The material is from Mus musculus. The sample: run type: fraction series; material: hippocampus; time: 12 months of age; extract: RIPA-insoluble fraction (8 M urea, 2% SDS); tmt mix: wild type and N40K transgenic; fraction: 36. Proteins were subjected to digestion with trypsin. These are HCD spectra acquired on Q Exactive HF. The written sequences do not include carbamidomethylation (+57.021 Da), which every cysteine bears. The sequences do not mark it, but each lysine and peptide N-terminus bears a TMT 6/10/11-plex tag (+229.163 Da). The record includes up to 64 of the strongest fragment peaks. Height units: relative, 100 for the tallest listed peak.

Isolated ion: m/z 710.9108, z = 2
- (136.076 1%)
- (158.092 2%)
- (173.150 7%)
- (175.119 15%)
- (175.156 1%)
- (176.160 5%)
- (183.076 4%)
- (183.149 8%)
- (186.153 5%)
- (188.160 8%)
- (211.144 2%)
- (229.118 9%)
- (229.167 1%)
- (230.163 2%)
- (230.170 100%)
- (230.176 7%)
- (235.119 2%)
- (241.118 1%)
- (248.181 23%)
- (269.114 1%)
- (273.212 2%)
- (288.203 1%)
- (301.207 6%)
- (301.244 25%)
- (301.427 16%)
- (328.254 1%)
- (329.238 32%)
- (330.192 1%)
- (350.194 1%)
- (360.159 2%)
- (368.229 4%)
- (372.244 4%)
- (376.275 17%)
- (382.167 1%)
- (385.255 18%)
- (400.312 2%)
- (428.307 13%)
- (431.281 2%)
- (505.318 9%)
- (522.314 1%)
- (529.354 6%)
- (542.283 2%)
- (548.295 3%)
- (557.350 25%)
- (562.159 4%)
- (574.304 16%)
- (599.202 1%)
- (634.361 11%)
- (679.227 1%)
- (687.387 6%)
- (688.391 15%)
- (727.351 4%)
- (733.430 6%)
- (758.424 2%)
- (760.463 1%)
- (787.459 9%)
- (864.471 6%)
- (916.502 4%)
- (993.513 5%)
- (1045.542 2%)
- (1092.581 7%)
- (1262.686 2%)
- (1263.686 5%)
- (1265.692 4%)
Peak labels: 376.275 -> y1 | 505.318 -> y2 | 634.361 -> y3 | 733.430 -> y4 | 864.471 -> y5 | 993.513 -> y6 | 1092.581 -> y7 | 329.238 -> b1 | 428.307 -> b2 | 557.350 -> b3 | 688.391 -> b4 | 787.459 -> b5 | 916.502 -> b6 | 1045.542 -> b7 | 301.244 -> a1 | 400.312 -> a2 | 529.354 -> a3 | 360.159 -> int. VEM | 230.170 -> whole tag
ID: VVEMVEEK
ID confidence: high
Modified residues: only the fixed ones; Calculated mass: 1419.8049 Da; Share of listed intensity explained: 58%; Bonds covered: 7 of 7; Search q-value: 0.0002; From protein: La-related protein 1 (Larp1, Q6ZQ58); Neutral mass: 1419.807 Da